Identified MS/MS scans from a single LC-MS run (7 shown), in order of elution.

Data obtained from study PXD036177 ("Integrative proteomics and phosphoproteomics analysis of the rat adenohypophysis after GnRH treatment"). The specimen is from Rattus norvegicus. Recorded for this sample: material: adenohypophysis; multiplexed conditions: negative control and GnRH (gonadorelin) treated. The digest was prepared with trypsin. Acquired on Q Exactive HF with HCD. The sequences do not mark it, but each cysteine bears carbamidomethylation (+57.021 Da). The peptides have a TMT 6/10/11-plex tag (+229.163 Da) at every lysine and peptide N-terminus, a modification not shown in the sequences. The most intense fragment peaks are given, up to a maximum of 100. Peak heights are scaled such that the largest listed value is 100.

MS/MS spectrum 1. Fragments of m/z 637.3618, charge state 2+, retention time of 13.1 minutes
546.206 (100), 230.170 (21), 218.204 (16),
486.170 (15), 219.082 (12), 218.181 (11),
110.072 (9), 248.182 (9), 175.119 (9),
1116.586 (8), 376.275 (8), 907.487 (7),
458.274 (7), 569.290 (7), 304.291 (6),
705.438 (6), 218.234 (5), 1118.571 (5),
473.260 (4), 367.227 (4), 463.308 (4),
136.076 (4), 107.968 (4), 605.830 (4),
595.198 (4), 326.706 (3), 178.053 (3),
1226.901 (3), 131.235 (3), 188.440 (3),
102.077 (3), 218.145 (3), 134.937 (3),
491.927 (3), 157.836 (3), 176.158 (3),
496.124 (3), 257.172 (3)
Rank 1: HSDLESK
ID confidence: 90%
Lower-ranked matches: none found
Modifications: only the fixed ones
Molecular formula: C49[13C]8H94N12[15N]2O18
Theoretical neutral mass: 1272.7080 Da
Error: +0.9 ppm
Matched intensity: 20%
Bond coverage: 4 of 6
Residues whose order the peaks leave open: S2-D3, L4-E5
Explained peaks:
- y1, 376.275
- y2, 463.308
- y4, 705.438
- y6, 907.487
- b1, 367.227
- b3, 569.290
- H immonium, 110.072
- whole tag, 230.170

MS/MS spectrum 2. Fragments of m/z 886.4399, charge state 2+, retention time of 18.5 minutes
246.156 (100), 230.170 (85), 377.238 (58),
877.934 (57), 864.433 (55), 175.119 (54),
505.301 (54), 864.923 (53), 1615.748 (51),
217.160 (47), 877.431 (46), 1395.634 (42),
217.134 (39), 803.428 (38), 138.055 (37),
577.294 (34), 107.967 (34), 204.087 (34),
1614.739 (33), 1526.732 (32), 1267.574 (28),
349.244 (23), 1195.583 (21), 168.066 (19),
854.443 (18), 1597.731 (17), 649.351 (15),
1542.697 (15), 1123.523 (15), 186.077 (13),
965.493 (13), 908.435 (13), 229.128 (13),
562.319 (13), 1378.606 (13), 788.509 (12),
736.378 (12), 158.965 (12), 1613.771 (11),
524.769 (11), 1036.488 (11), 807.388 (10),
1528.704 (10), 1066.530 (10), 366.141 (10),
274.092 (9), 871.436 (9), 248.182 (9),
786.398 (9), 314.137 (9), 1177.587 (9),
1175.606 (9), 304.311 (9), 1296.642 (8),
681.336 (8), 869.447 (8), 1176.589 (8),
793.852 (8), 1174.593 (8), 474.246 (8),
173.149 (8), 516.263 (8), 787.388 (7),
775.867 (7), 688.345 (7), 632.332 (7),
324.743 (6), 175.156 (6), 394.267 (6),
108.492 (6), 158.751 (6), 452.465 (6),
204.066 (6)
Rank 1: FQGSSGATTETTEAR
ID confidence: 99%
Lower-ranked matches: none found
Modifications: only the fixed ones
Molecular formula: C70[13C]4H119N20[15N]O29
Theoretical neutral mass: 1770.8587 Da
Error: +3.7 ppm
Matched intensity: 56%
Bond coverage: 12 of 14
Residues whose order the peaks leave open: G6-A7, T12-E13
Explained peaks:
- y1, 175.119
- y2, 246.156
- y5, 577.294
- y7, 807.388
- y8, 908.435
- y10, 1036.488
- y11, 1123.523
- y13, 1267.574
- y14, 1395.634
- b1, 377.238
- b2, 505.301
- b3, 562.319
- b4, 649.351
- b5, 736.378
- b7, 864.433
- b8, 965.493
- b9, 1066.530
- b10, 1195.583
- b11, 1296.642
- b13, 1526.732
- b14, 1597.731
- y2-NH3, 229.128
- y14-NH3, 1378.606
- b4-NH3, 632.332
- b10-H2O, 1177.587
- a1, 349.244
- parent-H2O++, 877.431
- parent-NH3++, 877.934
- whole tag, 230.170

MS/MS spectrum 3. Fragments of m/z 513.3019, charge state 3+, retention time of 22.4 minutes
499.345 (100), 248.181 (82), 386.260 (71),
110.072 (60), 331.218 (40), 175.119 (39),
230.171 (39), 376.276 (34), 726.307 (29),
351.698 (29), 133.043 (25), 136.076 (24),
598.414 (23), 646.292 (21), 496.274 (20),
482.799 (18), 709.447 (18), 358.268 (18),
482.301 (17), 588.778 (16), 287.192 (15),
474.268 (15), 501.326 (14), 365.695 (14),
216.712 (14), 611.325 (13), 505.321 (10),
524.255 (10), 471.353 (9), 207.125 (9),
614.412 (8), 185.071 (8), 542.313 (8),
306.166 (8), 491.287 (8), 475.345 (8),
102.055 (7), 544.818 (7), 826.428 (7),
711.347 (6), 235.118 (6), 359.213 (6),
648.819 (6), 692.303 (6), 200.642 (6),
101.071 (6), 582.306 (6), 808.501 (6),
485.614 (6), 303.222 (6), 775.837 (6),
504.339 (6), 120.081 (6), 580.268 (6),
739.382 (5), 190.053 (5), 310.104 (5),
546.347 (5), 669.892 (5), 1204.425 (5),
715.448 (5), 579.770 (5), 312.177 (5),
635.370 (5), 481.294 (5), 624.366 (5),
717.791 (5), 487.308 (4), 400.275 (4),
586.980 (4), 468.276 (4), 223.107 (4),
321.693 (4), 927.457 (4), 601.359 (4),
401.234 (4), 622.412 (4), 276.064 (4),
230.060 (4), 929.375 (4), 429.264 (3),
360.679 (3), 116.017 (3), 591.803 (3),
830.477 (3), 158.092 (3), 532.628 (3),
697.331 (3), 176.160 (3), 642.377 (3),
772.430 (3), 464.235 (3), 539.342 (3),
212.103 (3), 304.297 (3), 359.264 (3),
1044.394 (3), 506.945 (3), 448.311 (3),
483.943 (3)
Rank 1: EHPHVSFVK
ID confidence: 99%
Lower-ranked matches: none found
Modifications: only the fixed ones
Molecular formula: C66[13C]8H114N16[15N]2O17
Theoretical neutral mass: 1536.8818 Da
Error: +1.3 ppm
Matched intensity: 23%
Bond coverage: 7 of 8
Residues whose order the peaks leave open: P3-H4
Explained peaks:
- y1, 376.276
- y2, 475.345
- y3, 622.412
- y4, 709.447
- b1, 359.213
- b2, 496.274
- b4++, 365.695
- y1-H2O, 358.268
- a1, 331.218
- a2, 468.276
- E immonium, 102.055
- H immonium, 110.072
- F immonium, 120.081
- whole tag, 230.171

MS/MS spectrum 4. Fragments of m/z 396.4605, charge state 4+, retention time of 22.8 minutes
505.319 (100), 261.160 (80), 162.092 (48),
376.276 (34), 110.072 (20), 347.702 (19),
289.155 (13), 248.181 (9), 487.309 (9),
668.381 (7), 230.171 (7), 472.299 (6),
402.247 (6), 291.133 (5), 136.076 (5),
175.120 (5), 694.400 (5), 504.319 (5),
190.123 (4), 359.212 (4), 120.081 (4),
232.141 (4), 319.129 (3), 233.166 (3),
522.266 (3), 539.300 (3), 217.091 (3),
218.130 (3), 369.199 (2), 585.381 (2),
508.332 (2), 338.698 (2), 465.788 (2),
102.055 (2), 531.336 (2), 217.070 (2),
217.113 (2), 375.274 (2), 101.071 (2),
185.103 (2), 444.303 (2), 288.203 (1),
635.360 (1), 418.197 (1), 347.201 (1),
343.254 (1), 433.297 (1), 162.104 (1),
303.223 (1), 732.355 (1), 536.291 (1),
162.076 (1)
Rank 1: IELHESEFHGR
ID confidence: 90%
Lower-ranked matches: none found
Modifications: only the fixed ones
Molecular formula: C67[13C]4H108N19[15N]O21
Theoretical neutral mass: 1581.8102 Da
Error: +1.7 ppm
Matched intensity: 13%
Bond coverage: 6 of 10
Residues whose order the peaks leave open: H4-F8
Explained peaks:
- y1, 175.120
- y2, 232.141
- y3, 369.199
- y3++, 185.103
- b1, 343.254
- b2, 472.299
- b3, 585.381
- a2, 444.303
- E immonium, 102.055
- H immonium, 110.072
- F immonium, 120.081
- whole tag, 230.171

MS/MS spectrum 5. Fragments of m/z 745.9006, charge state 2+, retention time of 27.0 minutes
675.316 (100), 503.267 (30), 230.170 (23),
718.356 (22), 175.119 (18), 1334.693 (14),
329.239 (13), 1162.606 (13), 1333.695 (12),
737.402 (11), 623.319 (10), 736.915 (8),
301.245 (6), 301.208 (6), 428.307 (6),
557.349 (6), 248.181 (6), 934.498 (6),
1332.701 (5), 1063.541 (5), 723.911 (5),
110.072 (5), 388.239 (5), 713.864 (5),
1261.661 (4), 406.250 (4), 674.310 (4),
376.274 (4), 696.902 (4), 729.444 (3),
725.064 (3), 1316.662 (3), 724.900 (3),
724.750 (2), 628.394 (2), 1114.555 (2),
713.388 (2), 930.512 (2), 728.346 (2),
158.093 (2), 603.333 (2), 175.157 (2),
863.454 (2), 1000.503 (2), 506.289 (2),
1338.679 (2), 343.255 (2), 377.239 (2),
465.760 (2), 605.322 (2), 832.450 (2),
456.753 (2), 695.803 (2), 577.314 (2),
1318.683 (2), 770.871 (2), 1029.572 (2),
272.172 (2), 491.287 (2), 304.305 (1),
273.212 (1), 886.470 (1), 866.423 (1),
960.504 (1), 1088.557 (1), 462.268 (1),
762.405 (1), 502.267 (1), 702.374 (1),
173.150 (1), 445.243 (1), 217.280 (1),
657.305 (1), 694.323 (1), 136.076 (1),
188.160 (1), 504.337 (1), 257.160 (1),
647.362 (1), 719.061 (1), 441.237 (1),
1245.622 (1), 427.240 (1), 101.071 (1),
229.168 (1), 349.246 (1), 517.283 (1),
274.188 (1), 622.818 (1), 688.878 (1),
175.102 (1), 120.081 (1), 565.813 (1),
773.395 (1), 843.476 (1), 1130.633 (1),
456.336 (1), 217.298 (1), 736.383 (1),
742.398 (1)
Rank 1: FNNLNQQVER
ID confidence: 90%
Lower-ranked matches: none found
Modifications: only the fixed ones
Molecular formula: C61[13C]4H104N19[15N]O20
Theoretical neutral mass: 1489.7840 Da
Error: +1.8 ppm
Matched intensity: 14%
Bond coverage: 8 of 9
Residues whose order the peaks leave open: V8-E9
Explained peaks:
- y1, 175.119
- y6, 773.395
- y7, 886.470
- y8, 1000.503
- y9, 1114.555
- b1, 377.239
- b2, 491.287
- b3, 605.322
- b5, 832.450
- b6, 960.504
- b7, 1088.557
- b9, 1316.662
- y1-NH3, 158.093
- a1, 349.246
- Q immonium, 101.071
- F immonium, 120.081
- whole tag, 230.170
Probably mixed in: VVEATNSVTSVR (2+, m/z 745.92): y2 274.188, b2 428.307, y4 462.268, b3 557.349, y7 762.405, b6 843.476, y8 863.454, b8 1029.572, y11 1162.606

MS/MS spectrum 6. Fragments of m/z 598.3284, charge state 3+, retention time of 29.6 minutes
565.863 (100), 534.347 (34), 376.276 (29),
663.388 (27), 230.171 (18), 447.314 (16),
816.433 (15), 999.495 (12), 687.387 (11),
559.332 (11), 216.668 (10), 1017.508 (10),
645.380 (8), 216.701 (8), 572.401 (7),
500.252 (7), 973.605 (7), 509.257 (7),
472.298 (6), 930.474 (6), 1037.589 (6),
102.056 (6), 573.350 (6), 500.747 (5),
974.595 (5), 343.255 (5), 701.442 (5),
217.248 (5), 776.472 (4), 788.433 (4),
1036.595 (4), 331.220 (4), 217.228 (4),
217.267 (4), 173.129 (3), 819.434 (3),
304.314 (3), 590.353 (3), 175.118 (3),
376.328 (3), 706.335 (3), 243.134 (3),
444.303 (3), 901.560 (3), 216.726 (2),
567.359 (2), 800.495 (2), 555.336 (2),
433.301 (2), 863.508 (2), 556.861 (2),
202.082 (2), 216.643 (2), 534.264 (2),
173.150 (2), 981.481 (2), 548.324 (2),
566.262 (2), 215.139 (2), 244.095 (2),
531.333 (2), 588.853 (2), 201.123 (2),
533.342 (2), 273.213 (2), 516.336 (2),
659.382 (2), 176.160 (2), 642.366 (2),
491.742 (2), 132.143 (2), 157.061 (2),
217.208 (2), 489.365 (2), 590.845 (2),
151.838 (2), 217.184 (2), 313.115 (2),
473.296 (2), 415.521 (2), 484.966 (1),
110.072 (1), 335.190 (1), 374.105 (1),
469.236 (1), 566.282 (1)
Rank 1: IETNENSLESAK
ID confidence: 99%
Lower-ranked matches: none found
Modifications: only the fixed ones
Molecular formula: C70[13C]8H131N17[15N]2O28
Theoretical neutral mass: 1791.9620 Da
Error: +0.8 ppm
Matched intensity: 43%
Bond coverage: 11 of 11
Residues whose order the peaks leave open: none
Explained peaks:
- y1, 376.276
- y2, 447.314
- y3, 534.347
- y4, 663.388
- y5, 776.472
- y6, 863.508
- b1, 343.255
- b2, 472.298
- b3, 573.350
- b4, 687.387
- b5, 816.433
- b6, 930.474
- b7, 1017.508
- y3-H2O, 516.336
- y4-H2O, 645.380
- b3-H2O, 555.336
- b7-H2O, 999.495
- a2, 444.303
- a5, 788.433
- E immonium, 102.056
- whole tag, 230.171

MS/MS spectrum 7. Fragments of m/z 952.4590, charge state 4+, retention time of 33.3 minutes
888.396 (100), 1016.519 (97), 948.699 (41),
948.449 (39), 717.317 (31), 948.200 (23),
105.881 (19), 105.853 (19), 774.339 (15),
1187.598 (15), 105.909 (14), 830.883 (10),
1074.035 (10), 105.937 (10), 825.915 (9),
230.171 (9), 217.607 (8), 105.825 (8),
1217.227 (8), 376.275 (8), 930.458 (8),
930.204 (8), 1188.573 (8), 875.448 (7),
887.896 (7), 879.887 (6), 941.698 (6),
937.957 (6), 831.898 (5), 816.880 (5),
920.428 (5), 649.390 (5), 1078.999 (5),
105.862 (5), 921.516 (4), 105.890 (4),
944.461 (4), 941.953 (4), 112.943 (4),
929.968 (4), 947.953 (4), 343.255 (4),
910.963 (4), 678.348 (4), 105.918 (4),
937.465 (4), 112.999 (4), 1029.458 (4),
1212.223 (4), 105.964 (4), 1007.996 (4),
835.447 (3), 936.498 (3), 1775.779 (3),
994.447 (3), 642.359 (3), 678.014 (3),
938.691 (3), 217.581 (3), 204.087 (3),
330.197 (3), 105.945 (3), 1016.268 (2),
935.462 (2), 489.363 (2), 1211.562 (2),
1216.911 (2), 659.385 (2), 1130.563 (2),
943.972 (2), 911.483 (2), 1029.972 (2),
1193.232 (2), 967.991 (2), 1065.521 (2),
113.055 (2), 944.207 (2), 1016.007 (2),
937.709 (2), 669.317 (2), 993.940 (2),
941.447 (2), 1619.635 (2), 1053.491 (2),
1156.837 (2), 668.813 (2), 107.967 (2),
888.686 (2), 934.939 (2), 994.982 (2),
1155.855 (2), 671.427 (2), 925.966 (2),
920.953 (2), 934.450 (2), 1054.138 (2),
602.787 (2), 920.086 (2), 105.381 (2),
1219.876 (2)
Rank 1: LCRPCQCNDNIDPNAVGNCNRLTGECLK
ID confidence: 99%
Lower-ranked matches: none found
Modifications: only the fixed ones
Molecular formula: C147[13C]8H258N48[15N]2O51S5
Theoretical neutral mass: 3805.7945 Da
Error: +3.3 ppm
Matched intensity: 66%
Bond coverage: 17 of 27
Residues whose order the peaks leave open: C2-R3, P4-C7, N8-D9, G17-R21, G24-E25
Explained peaks:
- y1, 376.275
- y2, 489.363
- y3, 649.390
- y5, 835.447
- y6, 936.498
- y12++, 825.915
- y13++, 875.448
- y14++, 910.963
- y15++, 967.991
- y16++, 1016.519
- y16+++, 678.014
- y17++, 1074.035
- y18++, 1130.563
- y19++, 1187.598
- b1, 343.255
- b3, 659.385
- b3++, 330.197
- b7++, 602.787
- b9++, 717.317
- b10++, 774.339
- b11++, 830.883
- b12, 1775.779
- b12++, 888.396
- b14++, 993.940
- b15++, 1029.458
- b16++, 1078.999
- b21+++, 920.086
- b25+++, 1053.491
- y16-NH3++, 1007.996
- y17-NH3++, 1065.521
- b3-NH3, 642.359
- b12-NH3++, 879.887
- parent-H2O++++, 947.953
- parent-NH3++++, 948.200
- whole tag, 230.171
- y16+++ M+1, 678.348
- b21+++ M+1, 920.428
- parent-NH3++++ M+1, 948.449
- parent-NH3++++ M+2, 948.699
- b14++ M+1, 994.447